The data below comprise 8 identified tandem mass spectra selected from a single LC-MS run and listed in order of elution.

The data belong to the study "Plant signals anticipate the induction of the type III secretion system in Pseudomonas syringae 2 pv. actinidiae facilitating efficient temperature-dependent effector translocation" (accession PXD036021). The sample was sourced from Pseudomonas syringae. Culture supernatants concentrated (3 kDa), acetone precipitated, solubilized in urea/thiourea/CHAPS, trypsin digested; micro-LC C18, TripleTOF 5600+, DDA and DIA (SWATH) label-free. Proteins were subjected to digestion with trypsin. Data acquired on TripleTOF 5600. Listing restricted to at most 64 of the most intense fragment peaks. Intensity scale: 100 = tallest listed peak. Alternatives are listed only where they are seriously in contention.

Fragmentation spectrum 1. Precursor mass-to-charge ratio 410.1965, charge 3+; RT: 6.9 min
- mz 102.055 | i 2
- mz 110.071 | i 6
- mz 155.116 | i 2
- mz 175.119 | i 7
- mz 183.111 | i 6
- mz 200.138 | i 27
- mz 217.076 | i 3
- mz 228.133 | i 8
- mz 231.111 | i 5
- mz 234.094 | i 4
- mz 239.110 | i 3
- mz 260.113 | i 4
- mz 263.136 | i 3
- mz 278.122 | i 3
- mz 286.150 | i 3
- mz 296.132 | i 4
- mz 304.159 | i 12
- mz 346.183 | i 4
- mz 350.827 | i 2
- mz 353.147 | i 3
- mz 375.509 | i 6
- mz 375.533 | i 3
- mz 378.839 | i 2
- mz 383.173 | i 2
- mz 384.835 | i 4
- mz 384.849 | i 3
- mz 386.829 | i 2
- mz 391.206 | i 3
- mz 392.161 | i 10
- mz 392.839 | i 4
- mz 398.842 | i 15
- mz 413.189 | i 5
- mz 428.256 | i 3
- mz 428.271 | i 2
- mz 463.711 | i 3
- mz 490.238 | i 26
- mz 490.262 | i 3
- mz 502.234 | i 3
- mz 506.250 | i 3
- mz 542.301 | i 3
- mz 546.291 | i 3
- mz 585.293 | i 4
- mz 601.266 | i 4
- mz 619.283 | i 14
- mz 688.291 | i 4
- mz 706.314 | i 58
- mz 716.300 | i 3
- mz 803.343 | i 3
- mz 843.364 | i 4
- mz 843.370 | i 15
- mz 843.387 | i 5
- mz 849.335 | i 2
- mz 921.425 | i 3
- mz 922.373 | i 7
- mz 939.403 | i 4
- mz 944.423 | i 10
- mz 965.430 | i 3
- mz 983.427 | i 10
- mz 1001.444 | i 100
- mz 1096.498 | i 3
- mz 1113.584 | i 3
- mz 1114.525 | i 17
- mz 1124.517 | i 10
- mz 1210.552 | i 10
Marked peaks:
175.119 y1
304.159 y2
490.238 y3
619.283 y4
706.314 y5
843.370 y6
944.423 y7
1001.444 y8
1114.525 y9
228.133 b2
286.150 y2-H2O
601.266 y4-H2O
688.291 y5-H2O
413.189 y6-H2O^2
463.711 y7-H2O^2
983.427 y8-H2O
1096.498 y9-H2O
200.138 a2
102.055 Imm-E
110.071 Imm-H
Best hit: NLGTHSEWER (99%)
PTMs: none
Theoretical neutral mass: 1227.5632 Da
Bonds covered: 9 of 9
Observed mass: 1227.568 Da

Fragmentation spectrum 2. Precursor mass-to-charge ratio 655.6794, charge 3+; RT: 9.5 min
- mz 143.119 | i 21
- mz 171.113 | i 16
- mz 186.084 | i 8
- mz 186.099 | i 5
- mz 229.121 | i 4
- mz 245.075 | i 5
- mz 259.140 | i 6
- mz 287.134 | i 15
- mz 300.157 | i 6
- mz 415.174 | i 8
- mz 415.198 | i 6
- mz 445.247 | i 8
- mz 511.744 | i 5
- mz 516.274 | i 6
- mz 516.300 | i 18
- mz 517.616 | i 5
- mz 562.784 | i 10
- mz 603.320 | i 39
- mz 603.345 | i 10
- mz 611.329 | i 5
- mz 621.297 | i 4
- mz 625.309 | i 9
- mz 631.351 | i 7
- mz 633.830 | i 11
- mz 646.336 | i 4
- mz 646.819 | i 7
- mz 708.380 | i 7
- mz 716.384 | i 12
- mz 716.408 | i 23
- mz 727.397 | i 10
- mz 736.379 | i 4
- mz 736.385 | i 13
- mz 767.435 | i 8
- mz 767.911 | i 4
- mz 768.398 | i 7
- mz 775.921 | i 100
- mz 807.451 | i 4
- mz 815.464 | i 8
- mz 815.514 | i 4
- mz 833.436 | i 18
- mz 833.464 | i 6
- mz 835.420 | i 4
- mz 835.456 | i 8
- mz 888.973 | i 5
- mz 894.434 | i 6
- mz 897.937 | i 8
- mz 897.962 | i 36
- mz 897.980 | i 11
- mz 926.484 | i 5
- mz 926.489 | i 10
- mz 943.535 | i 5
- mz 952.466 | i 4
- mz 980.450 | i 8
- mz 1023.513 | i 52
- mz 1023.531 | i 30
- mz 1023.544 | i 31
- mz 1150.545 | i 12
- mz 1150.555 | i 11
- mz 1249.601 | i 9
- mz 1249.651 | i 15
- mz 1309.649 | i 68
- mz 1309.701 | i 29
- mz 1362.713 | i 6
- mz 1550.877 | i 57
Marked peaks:
445.247 y4
603.320 y6
716.408 y7
815.464 y8
943.535 y9
727.397 y13^2
775.921 y14^2
833.436 y15^2
897.962 y16^2
171.113 b2
300.157 b3
415.174 b4
894.434 b8
511.744 b9^2
1150.545 b10
1249.601 b11
625.309 b11^2
1362.713 b12
926.489 y9-NH3
143.119 a2
Best hit: AVEDPPREQQVISAAQAR (99%)
PTMs: none
Theoretical neutral mass: 1964.0076 Da
Bonds covered: 10 of 17
Observed mass: 1964.016 Da

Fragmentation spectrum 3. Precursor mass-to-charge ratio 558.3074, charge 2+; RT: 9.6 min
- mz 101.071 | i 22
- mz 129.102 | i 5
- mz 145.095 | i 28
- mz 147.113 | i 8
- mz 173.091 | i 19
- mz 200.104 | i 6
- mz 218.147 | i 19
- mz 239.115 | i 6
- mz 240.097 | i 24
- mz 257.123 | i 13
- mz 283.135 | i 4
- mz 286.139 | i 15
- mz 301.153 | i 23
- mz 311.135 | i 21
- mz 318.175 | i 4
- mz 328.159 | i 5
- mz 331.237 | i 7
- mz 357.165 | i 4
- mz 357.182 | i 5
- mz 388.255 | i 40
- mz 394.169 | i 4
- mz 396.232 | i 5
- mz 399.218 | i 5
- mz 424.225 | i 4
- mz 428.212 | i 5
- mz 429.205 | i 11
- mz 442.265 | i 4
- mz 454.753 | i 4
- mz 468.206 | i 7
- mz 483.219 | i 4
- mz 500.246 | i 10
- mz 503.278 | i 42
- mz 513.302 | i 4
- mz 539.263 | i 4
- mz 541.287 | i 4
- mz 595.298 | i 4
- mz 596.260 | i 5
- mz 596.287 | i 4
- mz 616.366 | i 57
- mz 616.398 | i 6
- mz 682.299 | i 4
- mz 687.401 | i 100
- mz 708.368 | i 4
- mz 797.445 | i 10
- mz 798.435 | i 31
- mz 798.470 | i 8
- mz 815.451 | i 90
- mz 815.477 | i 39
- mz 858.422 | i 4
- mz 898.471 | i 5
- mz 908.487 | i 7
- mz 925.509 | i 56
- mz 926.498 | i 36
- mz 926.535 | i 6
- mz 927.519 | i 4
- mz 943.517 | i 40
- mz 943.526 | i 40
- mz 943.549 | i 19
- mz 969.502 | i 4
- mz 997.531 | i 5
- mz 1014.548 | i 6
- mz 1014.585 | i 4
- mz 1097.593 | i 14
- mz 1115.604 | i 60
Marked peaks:
147.113 y1
218.147 y2
331.237 y3
388.255 y4
503.278 y5
616.366 y6
687.401 y7
815.451 y8
943.517 y9
1014.548 y10
173.091 b2
301.153 b3
429.205 b4
500.246 b5
898.471 b9
969.502 b10
129.102 y1-H2O
797.445 y8-H2O
798.435 y8-NH3
925.509 y9-H2O
926.498 y9-NH3
997.531 y10-NH3
283.135 b3-H2O
483.219 b5-NH3
145.095 a2
1115.604 p
200.104 AQ internal
257.123 QQ internal
286.139 LDG internal
328.159 AQQ internal
428.212 QALD internal
101.071 Imm-Q
Best hit: TAQQALDGLAK (99%)
PTMs: none
Theoretical neutral mass: 1114.5982 Da
Bonds covered: 10 of 10
Observed mass: 1114.600 Da

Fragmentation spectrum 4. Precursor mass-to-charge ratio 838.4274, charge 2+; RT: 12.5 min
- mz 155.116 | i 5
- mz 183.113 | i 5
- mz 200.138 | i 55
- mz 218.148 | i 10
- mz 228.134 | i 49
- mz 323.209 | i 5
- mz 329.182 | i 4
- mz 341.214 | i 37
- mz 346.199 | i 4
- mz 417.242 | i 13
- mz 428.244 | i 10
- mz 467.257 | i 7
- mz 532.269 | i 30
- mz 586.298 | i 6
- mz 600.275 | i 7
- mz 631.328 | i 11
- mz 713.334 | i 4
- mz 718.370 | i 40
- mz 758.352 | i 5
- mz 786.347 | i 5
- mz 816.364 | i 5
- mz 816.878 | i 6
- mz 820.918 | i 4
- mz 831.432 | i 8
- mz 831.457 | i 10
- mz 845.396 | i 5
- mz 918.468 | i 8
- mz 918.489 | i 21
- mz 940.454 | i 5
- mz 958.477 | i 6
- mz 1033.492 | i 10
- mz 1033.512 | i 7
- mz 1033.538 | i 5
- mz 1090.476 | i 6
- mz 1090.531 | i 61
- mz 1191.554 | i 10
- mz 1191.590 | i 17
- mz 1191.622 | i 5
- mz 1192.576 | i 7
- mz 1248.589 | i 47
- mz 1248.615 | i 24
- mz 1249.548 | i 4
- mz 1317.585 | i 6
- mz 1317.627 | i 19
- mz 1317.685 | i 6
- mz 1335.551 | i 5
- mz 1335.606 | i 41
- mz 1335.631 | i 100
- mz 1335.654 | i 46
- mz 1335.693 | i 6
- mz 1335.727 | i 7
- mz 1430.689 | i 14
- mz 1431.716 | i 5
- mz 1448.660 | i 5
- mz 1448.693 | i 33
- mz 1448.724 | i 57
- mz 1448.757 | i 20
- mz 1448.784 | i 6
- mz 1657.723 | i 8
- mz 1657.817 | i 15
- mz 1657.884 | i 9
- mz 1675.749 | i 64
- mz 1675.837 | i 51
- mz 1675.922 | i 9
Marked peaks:
218.148 y2
417.242 y4
532.269 y5
718.370 y7
831.457 y8
918.489 y9
1033.512 y10
1090.531 y11
1191.590 y12
1248.615 y13
1335.631 y14
1448.724 y15
228.134 b2
341.214 b3
428.244 b4
845.396 b9
958.477 b10
329.182 y3-NH3
1317.627 y14-H2O
1430.689 y15-H2O
1431.716 y15-NH3
323.209 b3-H2O
467.257 b5-H2O
200.138 a2
1675.837 p
Best hit: NILSGTGDSLSVDAQAK (99%)
PTMs: none
Theoretical neutral mass: 1674.8424 Da
Bonds covered: 12 of 16
Observed mass: 1674.840 Da

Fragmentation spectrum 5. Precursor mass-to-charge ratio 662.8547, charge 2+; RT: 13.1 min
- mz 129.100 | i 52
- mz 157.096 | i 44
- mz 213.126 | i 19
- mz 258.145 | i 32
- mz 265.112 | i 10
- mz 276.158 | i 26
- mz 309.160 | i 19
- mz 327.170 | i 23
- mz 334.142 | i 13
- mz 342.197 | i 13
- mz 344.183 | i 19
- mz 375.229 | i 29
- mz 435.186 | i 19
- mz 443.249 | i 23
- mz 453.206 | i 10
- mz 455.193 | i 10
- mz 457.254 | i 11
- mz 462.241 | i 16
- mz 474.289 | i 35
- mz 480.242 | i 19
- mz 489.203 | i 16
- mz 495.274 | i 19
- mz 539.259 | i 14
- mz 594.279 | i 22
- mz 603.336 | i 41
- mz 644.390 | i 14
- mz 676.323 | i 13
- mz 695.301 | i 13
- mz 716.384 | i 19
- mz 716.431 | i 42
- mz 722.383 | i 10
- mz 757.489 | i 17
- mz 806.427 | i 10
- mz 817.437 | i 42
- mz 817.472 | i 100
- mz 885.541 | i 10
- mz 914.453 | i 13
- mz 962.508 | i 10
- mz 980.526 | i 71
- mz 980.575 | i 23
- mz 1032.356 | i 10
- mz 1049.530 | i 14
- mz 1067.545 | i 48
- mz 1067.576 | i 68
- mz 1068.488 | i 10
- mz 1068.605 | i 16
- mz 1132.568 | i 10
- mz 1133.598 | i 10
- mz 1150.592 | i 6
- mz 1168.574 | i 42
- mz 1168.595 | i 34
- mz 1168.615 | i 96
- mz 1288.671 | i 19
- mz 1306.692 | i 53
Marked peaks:
276.158 y2
375.229 y3
474.289 y4
603.336 y5
716.431 y6
817.472 y7
980.526 y8
1067.576 y9
1168.615 y10
157.096 b2
258.145 b3
722.383 b7
962.508 y8-H2O
1150.592 y10-H2O
327.170 b4-H2O
129.100 a2
344.183 TLE internal
443.249 TLEV internal
Best hit: GVTSYTLEVVEK (99%)
PTMs: none
Theoretical neutral mass: 1323.6922 Da
Bonds covered: 9 of 11
Observed mass: 1323.695 Da

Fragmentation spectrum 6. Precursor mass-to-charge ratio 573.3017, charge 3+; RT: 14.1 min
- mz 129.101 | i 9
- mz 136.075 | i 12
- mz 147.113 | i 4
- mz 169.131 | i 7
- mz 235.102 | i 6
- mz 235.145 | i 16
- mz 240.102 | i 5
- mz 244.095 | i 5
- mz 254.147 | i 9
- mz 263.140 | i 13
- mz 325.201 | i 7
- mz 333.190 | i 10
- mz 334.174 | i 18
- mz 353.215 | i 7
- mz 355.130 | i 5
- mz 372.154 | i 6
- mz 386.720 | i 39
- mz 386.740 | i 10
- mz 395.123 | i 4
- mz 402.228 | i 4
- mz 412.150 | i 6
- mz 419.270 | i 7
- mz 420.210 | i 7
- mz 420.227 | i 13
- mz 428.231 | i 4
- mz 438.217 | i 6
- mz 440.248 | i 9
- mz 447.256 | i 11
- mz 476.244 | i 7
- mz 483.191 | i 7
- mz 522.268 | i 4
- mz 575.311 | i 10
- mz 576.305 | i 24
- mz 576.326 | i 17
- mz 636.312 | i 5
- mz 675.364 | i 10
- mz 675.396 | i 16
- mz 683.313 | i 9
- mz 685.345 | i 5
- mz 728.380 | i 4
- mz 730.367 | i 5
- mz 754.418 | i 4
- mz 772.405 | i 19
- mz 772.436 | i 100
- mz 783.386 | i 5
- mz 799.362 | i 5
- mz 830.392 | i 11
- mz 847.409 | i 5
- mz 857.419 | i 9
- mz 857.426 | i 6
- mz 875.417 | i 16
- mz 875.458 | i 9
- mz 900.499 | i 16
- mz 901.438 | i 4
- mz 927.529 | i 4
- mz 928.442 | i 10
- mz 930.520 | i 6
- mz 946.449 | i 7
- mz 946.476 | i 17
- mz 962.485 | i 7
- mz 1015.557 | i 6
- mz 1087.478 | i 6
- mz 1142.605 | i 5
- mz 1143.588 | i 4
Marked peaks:
147.113 y1
333.190 y2
420.227 y3
576.305 y5
675.396 y6
772.436 y7
386.720 y7^2
900.499 y9
1143.588 y11
636.312 y12^2
728.380 y14^2
263.140 b2
334.174 b3
447.256 b4
575.311 b5
875.417 b8
946.476 b9
1142.605 b11
129.101 y1-H2O
754.418 y7-H2O
857.419 b8-H2O
928.442 b9-H2O
235.145 a2
372.154 QQD internal
440.248 PVGVS internal
136.075 Imm-Y
Best hit: VYALQQDGAPVGVSWK (99%)
PTMs: none
Theoretical neutral mass: 1716.8835 Da
Bonds covered: 12 of 15
Observed mass: 1716.883 Da

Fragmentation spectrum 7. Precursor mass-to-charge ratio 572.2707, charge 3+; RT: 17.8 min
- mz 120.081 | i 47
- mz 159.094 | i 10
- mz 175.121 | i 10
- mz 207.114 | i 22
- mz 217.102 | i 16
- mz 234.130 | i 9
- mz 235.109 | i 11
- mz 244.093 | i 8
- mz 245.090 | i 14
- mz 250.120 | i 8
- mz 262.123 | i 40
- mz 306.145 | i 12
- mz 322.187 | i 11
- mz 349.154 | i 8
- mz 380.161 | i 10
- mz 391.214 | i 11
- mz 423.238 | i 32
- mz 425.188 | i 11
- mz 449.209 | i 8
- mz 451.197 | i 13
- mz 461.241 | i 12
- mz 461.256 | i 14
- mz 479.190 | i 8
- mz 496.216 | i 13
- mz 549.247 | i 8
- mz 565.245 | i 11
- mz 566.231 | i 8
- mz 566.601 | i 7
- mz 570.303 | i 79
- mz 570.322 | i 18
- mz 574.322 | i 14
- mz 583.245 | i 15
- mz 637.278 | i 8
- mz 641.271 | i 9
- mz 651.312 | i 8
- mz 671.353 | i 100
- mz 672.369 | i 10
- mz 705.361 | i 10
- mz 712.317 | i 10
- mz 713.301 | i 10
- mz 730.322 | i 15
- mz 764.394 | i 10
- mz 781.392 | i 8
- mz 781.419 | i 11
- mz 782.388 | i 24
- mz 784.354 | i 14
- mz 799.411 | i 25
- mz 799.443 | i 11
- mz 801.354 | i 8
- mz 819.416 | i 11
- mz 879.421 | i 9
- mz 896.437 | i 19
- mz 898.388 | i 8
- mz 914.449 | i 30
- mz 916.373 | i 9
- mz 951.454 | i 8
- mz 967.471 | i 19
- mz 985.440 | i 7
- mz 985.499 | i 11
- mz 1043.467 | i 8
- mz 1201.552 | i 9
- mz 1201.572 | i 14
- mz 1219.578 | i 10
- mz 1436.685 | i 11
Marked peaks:
175.121 y1
322.187 y2
423.238 y3
570.303 y4
671.353 y5
799.411 y6
914.449 y7
1219.578 y10
784.354 y13^2
262.123 b2
425.188 b3
496.216 b4
583.245 b5
730.322 b6
801.354 b7
916.373 b8
781.392 y6-H2O
782.388 y6-NH3
896.437 y7-H2O
449.209 y7-NH3^2
967.471 y8-H2O
1201.572 y10-H2O
245.090 b2-NH3
479.190 b4-NH3
565.245 b5-H2O
566.231 b5-NH3
712.317 b6-H2O
713.301 b6-NH3
898.388 b8-H2O
566.601 p-NH3^3
207.114 YA-CO internal
235.109 YA internal
244.093 DQ internal
306.145 ASF internal
349.154 NYA internal
120.081 Imm-F
Best hit: FNYASFADQTFTFR (99%)
PTMs: none
Theoretical neutral mass: 1713.7787 Da
Bonds covered: 13 of 13
Observed mass: 1713.790 Da

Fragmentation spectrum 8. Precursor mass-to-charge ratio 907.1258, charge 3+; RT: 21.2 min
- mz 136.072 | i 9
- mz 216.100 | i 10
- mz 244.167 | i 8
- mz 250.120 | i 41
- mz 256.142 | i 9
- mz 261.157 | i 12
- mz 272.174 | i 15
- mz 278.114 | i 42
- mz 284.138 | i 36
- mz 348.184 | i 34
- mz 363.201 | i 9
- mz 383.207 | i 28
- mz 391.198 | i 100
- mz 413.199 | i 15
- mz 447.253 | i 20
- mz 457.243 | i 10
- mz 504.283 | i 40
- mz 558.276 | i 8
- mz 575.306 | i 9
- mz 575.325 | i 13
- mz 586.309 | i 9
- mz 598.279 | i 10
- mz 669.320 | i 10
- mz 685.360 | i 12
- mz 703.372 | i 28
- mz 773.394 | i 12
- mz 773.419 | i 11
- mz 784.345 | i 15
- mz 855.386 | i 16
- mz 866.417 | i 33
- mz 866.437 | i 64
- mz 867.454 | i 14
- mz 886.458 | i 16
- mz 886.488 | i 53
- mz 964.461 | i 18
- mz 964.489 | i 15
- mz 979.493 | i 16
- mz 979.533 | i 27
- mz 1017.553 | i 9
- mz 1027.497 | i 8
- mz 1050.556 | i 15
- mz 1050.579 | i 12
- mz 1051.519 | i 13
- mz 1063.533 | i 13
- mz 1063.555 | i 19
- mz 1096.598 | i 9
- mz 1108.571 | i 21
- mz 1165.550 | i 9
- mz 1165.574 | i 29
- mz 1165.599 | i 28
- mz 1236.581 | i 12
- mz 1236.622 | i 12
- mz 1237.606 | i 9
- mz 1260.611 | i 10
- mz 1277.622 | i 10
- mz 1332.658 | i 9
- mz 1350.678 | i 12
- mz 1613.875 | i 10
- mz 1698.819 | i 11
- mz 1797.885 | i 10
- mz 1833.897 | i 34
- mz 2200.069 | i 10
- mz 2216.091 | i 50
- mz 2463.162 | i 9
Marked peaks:
261.157 y3
348.184 y4
447.253 y5
575.306 y6
703.372 y7
866.437 y8
979.533 y9
1050.556 y10
1165.574 y11
1236.622 y12
1350.678 y13
1833.897 y18
2216.091 y21
1108.571 y21^2
278.114 b2
391.198 b3
504.283 b4
886.488 b7
685.360 y7-H2O
1332.658 y13-H2O
1051.519 y20-NH3^2
250.120 a2
363.201 a3
256.142 PW-CO internal
284.138 PW internal
383.207 PWV internal
598.279 PVTDAN internal
Best hit: NYILPWVPVTDANADALYQQVSGGK (99%)
PTMs: none
Theoretical neutral mass: 2718.3653 Da
Bonds covered: 15 of 24
Observed mass: 2718.356 Da